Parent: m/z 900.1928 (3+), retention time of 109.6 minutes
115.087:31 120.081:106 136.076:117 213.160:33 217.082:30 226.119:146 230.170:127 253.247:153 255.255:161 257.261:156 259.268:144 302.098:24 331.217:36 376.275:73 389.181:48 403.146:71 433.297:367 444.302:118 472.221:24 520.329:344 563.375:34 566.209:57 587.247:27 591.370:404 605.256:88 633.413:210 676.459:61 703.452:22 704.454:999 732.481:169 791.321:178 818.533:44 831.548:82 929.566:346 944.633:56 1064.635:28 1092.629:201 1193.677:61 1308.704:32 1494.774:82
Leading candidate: [+229.1629]-TLFLPQYTDADFILVVLSGK[+229.1629] [0.50]; else [+229.1629]-TIFLPQYTDADFILVVLSGK[+229.1629] [0.50]
Observed mass: 2697.557 Da
Annotation (first sequence):
704.454  b4
591.370  b3
433.297  y2
929.566  b6
520.329  y3
633.413  y4
1092.629  b7
732.481  y5
226.119  int(PQ)
230.170  tag ion
444.302  b2
136.076  immonium Y
120.081  immonium F
605.256  int(PQYTD)
831.548  y6
1494.774  b11
376.275  y1
403.146  int(TDAD)
1193.677  b8
676.459  a4
944.633  y7
389.181  int(PQY)
331.217  b1
563.375  a3
213.160  int(LV)
1308.704  b9
217.082  int(TD)
1064.635  a7
302.098  int(DAD)

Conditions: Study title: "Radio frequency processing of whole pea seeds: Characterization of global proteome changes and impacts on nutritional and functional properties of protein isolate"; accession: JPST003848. Species: Lathyrus oleraceus subsp. oleraceus. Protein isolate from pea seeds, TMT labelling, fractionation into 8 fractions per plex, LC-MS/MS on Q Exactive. The sample: material: seed protein isolate. The protease used was trypsin. Instrument used: Q Exactive.